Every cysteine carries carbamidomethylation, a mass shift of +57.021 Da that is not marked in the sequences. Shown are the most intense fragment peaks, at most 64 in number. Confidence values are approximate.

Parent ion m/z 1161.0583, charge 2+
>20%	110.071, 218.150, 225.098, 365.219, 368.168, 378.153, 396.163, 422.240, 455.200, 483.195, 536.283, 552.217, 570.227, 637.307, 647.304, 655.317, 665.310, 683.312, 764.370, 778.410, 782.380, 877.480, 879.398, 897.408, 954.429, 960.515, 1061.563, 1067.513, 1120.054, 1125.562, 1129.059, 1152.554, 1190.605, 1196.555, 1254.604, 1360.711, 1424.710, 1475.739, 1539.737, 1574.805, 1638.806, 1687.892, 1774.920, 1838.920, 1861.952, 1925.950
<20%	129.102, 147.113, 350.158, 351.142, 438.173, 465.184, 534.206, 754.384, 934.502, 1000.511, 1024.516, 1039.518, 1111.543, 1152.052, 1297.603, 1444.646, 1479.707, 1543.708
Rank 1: GNSHSSIVDGLETM[+15.9949]VLENGFAK (confidence 0.99)
Modifications: oxidation on M14
Formula: C98H157N27O36S
Share of listed intensity explained: 90%
Backbone bonds with an ion: 17 of 21
Stretches of unproven order: G1-H4, L16-E17
Peak annotations: Imm-H = 110.071 | y1-H2O+ = 129.102 | y1+ = 147.113 | y2+ = 218.150 | int. SH = 225.098 | y3+ = 365.219 | a4+ = 368.168 | b4-H2O+ = 378.153 | b4+ = 396.163 | y4+ = 422.240 | a5+ = 455.200 | b5-H2O+ = 465.184 | b5+ = 483.195 | y5+ = 536.283 | b6-H2O+ = 552.217 | b6+ = 570.227 | a7+ = 655.317 | b7+ = 683.312 | a8+ = 754.384 | b8-H2O+ = 764.370 | y7+ = 778.410 | b8+ = 782.380 | y8+ = 877.480 | b9-H2O+ = 879.398 | b9+ = 897.408 | b10+ = 954.429 | y9-CH4SO+ = 960.515 | y9+ = 1024.516 | a11+ = 1039.518 | y10-CH4SO+ = 1061.563 | b11+ = 1067.513 | y10+ = 1125.562 | prec-CH4SO++ = 1129.059 | prec-H2O++ = 1152.052 | prec-NH3++ = 1152.554 | y11-CH4SO+ = 1190.605 | b12+ = 1196.555 | y11+ = 1254.604 | b13+ = 1297.603 | y13-CH4SO+ = 1360.711 | y13+ = 1424.710 | b14+ = 1444.646 | y14-CH4SO+ = 1475.739 | b15-CH4SO+ = 1479.707 | y14+ = 1539.737 | b15+ = 1543.708 | y15-CH4SO+ = 1574.805 | y15+ = 1638.806 | y16-CH4SO+ = 1687.892 | y17-CH4SO+ = 1774.920 | y17+ = 1838.920 | y18-CH4SO+ = 1861.952 | y18+ = 1925.950

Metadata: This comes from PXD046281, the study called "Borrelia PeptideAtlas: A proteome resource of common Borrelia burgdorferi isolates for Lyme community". Sample species: Borreliella burgdorferi. Sample details: run type: fraction series; strain: B31-5A4; extract: total proteome, high pH reversed-phase fractionation; fraction: fraction 3.